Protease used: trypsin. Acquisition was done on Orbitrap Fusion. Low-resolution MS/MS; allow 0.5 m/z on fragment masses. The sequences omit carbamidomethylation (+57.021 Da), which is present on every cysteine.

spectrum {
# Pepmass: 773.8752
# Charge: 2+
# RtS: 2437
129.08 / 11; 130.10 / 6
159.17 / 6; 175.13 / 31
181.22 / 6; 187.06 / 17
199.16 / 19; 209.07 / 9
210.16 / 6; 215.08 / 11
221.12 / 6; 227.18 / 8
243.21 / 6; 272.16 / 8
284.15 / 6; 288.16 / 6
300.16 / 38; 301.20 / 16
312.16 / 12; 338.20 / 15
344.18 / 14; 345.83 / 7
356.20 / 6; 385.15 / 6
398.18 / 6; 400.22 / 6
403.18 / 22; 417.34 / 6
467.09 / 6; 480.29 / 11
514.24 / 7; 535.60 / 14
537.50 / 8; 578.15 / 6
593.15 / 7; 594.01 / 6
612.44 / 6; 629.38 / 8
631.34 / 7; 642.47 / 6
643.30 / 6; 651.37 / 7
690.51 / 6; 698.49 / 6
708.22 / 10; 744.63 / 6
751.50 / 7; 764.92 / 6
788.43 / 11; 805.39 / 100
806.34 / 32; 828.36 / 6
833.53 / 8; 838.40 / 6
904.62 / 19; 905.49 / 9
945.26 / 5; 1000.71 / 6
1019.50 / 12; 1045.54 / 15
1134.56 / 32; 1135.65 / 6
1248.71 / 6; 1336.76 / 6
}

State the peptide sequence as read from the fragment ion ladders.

The neutral mass of the precursor (m/z 773.8752, 2+) is 1545.736 Da.

y series read C-terminus first; origin at water plus a proton (19.018):
y1 175.13: +156.11 = R
y2 312.16: +137.03 = H
y(n) 651.37: +339.21 = a gap, left open
y(n) 708.22: +56.85 = G
y(n) 805.39: +97.17 = P
y(n) 904.62: +99.23 = V
y(n) 1019.50: +114.88 = D
y(n) 1134.56: +115.06 = D
From the final y ion to the full peptide (MH+): 412.18 = a gap, left open

b series (read from the N-terminus; start 1.007, a proton):
b(n) 187.06: +186.05 = possibly W, or A + D, or E + G, or S + V
b(n) 300.16: +113.10 = L/I
b(n) 643.30: +343.14 = a gap, left open

Given the precursor mass, the b ion at 300.16 and the y ion at 1134.56 break bonds that are 113.03 apart: L/I

From these steps alone: {186.05}LLDDVPG{339.21}HR. L stands for leucine or isoleucine, which have the same mass.

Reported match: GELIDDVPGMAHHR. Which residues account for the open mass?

186.05 Da is GE, whose residues add up to 186.064.
339.21 Da is MAH, whose residues add up to 339.137.
Total: 1545.736 Da calculated, 1545.736 Da from the precursor.

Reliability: 99%
Labelled peaks: 805.39 -> y7 | 300.16 -> b3 | 1134.56 -> y10 | 806.34 -> y7 13C | 175.13 -> y1 | 403.18 -> y7++ | 904.62 -> y8 | 187.06 -> b2 | 312.16 -> y2 | 1019.50 -> y9 | 788.43 -> y7-NH3 | 708.22 -> y6 | 905.49 -> y8 13C | 272.16 -> a3 | 651.37 -> y5 | 643.30 -> b6 | 1135.65 -> y10 13C | 159.17 -> a2 | 385.15 -> a4 | 764.92 -> precursor-H2O++